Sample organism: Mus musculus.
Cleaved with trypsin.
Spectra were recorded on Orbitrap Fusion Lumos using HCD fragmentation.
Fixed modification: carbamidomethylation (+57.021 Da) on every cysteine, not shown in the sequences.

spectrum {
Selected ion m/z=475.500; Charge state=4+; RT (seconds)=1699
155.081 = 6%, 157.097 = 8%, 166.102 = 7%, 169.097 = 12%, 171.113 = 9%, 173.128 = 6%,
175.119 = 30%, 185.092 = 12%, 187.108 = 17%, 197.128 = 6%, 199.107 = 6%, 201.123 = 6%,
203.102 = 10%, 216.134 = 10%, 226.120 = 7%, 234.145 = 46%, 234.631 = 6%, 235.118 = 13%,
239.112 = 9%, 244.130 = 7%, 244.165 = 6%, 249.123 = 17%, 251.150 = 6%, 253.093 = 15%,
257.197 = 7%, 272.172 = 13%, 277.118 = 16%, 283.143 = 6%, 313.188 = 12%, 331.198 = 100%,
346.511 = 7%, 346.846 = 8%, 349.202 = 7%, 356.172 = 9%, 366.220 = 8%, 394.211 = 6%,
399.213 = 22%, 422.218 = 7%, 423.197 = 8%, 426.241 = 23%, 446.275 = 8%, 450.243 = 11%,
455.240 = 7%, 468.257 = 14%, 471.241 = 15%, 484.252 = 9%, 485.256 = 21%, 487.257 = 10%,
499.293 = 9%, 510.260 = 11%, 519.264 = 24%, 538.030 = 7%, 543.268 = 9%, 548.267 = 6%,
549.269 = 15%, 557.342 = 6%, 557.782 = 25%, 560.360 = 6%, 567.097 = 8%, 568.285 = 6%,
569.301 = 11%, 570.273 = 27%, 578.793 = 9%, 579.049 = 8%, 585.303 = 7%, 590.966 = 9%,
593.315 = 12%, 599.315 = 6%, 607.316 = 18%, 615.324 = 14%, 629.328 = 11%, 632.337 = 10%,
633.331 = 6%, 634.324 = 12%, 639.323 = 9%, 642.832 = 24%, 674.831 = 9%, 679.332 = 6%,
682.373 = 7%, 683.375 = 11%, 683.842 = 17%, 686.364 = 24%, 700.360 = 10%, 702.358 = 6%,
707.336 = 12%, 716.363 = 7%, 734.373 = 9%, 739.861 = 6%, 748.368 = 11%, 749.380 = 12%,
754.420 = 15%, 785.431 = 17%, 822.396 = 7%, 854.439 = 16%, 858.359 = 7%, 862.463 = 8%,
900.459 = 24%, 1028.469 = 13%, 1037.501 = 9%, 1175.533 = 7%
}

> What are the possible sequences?
1) KKFEESIHDVAFHPSK, near certain, 99%

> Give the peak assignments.
331.198 y3+, 234.145 y2+, 557.782 b9++, 642.832 b11++, 519.264 y9++, 686.364 y6+, 900.459 y8+, 607.316 b10++, 249.123 internal FE-CO, 785.431 y7+, 683.842 y12++, 277.118 internal FE, 253.093 internal HD, 471.241 parent-NH3++++, 549.269 b9-NH3++, 615.324 y5+, 468.257 y4+, 235.118 internal HP, 185.092 internal PS, 749.380 b6+, 634.324 b11-NH3++, 313.188 y3-H2O+, 450.243 y4-H2O+, 510.260 y9-H2O++, 748.368 y13++, 216.134 y2-H2O+, 356.172 internal AFH, 590.966 y15+++, 171.113 internal VA, 674.831 y12-H2O++, 423.197 internal HDVA, 862.463 b7+, 346.846 y9+++ isotope, 157.097 y3-H2O++, 166.102 y3++, 257.197 b2+, 346.511 y9+++, 226.120 y4-NH3++, 455.240 internal VAFH, 716.363 b12++, 201.123 internal SI, 173.128 internal SI-CO, 234.631 y4++, 548.267 y14+++, 251.150 internal IH

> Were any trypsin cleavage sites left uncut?
2; cleavage was missed after K1 and K2.

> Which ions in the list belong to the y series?
y2, y3, y4, y5, y6, y7, y8, y9, y12, y13, y14 and y15.